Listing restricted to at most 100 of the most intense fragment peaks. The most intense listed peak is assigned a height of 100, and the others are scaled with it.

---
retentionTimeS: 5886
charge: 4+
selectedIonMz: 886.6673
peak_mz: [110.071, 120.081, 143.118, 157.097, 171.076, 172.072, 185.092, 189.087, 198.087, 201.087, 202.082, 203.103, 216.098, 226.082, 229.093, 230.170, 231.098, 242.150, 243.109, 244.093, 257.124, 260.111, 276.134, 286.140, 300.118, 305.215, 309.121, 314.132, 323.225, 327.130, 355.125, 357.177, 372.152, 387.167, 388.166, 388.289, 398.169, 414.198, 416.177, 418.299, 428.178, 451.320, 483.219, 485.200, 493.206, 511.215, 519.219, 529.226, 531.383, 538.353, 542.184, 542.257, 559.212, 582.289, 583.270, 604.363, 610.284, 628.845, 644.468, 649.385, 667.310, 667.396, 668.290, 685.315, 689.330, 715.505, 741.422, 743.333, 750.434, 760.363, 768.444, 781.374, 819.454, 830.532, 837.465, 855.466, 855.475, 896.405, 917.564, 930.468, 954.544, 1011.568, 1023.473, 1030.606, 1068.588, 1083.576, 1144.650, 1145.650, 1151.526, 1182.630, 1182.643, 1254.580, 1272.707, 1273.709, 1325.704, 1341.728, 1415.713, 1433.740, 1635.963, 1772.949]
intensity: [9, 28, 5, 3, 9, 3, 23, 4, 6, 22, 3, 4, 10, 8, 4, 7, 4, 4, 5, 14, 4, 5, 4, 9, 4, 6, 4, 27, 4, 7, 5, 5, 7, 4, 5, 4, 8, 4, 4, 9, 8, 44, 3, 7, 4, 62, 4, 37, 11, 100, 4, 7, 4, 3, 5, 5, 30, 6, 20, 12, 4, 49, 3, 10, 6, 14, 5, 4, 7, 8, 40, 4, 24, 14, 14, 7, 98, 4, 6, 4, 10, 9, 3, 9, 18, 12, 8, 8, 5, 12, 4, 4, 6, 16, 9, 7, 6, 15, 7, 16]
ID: (ac)-AAENTVGLDQQFAGLDMNSDNQNGGVSTESK(tmtpro)
Certainty: 90%
Alternatives: nothing close
Modified residues: acetylation on the N-terminus and a TMTpro tag on K31
Formula: C139[13C]7H232N40[15N]2O58S
Monoisotopic mass: 3542.6392 Da
Precursor error: +0.3 ppm
Bonds covered: 14 of 30
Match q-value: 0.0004
Stretches of unproven order: A1-A2, V6-G7, L8-Q22
Fragment matches:
120.081  imm. F
157.097  a2
171.076  int(ST-H2O)
172.072  int(NG)
185.092  b2
189.087  int(ST)
198.087  int(NT-H2O)
201.087  int(AE)
202.082  int(NS)
203.103  int(TE-CO)
216.098  int(NT)
226.082  int(EN-H2O)
229.093  int(NGG)
231.098  int(TE)
242.150  int(AGL)
243.109  int(NQ)
244.093  int(EN)
257.124  int(QQ)
276.134  int(QF)
286.140  a3
305.215  cleaved tag
314.132  b3
357.177  int(LDQ)
372.152  int(DQQ)
414.198  int(GLDQ)
416.177  int(AENT)
428.178  b4
451.320  y1
511.215  b5-H2O
519.219  int(DQQF)
529.226  b5
538.353  y2
610.284  b6-H2O
649.385  y3-H2O
667.310  b7-H2O
667.396  y3
668.290  b7-NH3
685.315  b7
750.434  y4-H2O
768.444  y4
781.374  b8-NH3
837.465  y5-H2O
855.475  y5
896.405  b9-NH3
954.544  y6
1011.568  y7
1023.473  b10-H2O
1068.588  y8
1151.526  b11-H2O
1182.630  y9

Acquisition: Source species: Rattus norvegicus. Sample details: material: hippocampus; time: young adult (8 weeks old at start); tmt mix: ethanol gavage and water gavage rats; fraction: 9. Proteins were digested with trypsin. The measurements were made on Q Exactive HF.